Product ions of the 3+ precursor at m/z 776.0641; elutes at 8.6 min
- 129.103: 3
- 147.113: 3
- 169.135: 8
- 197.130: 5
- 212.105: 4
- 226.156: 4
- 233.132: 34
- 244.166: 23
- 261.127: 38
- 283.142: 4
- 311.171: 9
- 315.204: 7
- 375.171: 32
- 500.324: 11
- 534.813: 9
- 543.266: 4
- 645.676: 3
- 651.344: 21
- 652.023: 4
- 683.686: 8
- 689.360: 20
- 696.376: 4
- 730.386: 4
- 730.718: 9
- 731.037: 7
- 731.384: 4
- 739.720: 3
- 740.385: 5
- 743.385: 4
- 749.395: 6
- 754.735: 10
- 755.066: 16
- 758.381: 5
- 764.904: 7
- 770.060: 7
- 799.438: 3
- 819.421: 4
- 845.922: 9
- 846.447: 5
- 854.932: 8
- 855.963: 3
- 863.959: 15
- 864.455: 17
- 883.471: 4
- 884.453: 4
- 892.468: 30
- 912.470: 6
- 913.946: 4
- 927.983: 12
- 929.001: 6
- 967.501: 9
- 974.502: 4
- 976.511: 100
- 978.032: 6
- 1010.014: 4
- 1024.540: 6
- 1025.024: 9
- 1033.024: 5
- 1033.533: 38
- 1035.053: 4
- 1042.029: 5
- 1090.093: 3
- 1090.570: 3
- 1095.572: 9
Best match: M(ox)INPAGPTHGHEIRPSDGKAPK (99%)
Molecular formula: C99H160N32O31S
Theoretical neutral mass: 2325.1648 Da
Mass error: +2.4 ppm
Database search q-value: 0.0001
Organism: Methanococcus maripaludis
Order taken from the database: M1-I2, P7-T8, G10-E12, I13-R14, P15-D17, G18-K19
Assigned peaks: y1-H2O at 129.103 | y1 at 147.113 | b2-CH4SO at 197.130 | internal NP at 212.105 | y2-H2O at 226.156 | a2 at 233.132 | y2 at 244.166 | b2 at 261.127 | internal NPA at 283.142 | b3-CH4SO at 311.171 | y3 at 315.204 | b3 at 375.171 | y5 at 500.324 | y10++ at 534.813 | b5 at 543.266 | y19+++ at 651.344 | y20+++ at 689.360 | y13++ at 696.376 | p-CH4SO+++ at 754.735 | p-CH4SO+++ M+1 at 755.066 | y14++ at 764.904 | p-H2O+++ at 770.060 | y8 at 799.438 | y16++ at 863.959 | y16++ M+1 at 864.455 | y17-H2O++ at 883.471 | y17++ at 892.468 | b17++ at 913.946 | y18++ at 927.983 | y19-H2O++ at 967.501 | y19++ at 976.511 | y20-H2O++ at 1024.540 | y20-NH3++ at 1025.024 | y20++ at 1033.533

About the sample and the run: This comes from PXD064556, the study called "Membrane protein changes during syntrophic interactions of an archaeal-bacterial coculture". Species in the dataset: Nitratidesulfovibrio vulgaris str. Hildenborough and Methanococcus maripaludis S2. Recorded for this sample: treatment: monoculture; material: whole cells; medium: CCMA medium, anaerobic, 37 °C; time: stationary phase. The digest was prepared with trypsin. Setup: Orbitrap Exploris 480, HCD.